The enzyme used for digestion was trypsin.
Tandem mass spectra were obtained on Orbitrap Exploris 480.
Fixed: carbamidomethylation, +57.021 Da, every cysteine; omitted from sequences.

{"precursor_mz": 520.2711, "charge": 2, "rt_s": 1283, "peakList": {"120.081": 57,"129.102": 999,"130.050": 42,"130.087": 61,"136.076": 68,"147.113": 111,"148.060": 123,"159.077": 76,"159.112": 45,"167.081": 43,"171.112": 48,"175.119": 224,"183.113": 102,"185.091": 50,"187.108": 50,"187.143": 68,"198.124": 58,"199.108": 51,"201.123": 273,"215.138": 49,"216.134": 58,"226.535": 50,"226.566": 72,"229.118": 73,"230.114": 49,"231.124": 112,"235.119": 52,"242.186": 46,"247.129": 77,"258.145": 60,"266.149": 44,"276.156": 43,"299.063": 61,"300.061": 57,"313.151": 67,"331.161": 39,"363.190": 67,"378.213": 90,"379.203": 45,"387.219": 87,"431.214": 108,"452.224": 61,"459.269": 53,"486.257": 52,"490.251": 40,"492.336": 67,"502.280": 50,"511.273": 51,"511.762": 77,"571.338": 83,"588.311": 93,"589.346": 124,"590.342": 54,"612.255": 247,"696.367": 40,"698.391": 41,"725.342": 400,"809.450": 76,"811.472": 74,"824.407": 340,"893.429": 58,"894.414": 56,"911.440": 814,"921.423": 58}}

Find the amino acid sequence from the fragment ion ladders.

For precursor m/z 520.2711 and charge 2+: neutral mass 1038.528 Da.

For the y series, read from the C-terminus and start from water plus a proton (19.018):
y1 175.119: +156.101 = R
y3 452.224: +277.105 = perhaps N + Y (order unknown)
y4 612.255: +160.031 = C(+57.02)
y5 725.342: +113.087 = L/I
y6 824.407: +99.065 = V
y7 911.440: +87.033 = S
Remainder from the last y ion to MH+: 128.09 = K

b ladder as read from the N-terminus, with a proton (1.007) as the base:
b2 216.134: +215.127 = perhaps K + S (order unknown)
b? 588.311: +372.177 = a mass that would fit W + W
Remainder from the last b ion to MH+ minus water: 433.21 = unidentified residues

Together the steps give KSVLC[277.105 Da]R, with each open stretch written as its mass. Any L could be I.

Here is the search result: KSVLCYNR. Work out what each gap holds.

277.105: YN, 277.106 by calculation
The whole peptide comes to 1038.528 Da, against 1038.528 measured.

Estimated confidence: 99%
Explained peaks:
imm(Y): 136.076
y1+: 175.119
b2-H2O+: 198.124
b2-NH3+: 199.108
b2+: 216.134
y3+: 452.224
p-NH3++: 511.762
b5+: 588.311
y4+: 612.255
y5+: 725.342
y6+: 824.407
y7-H2O+: 893.429
y7-NH3+: 894.414
y7+: 911.440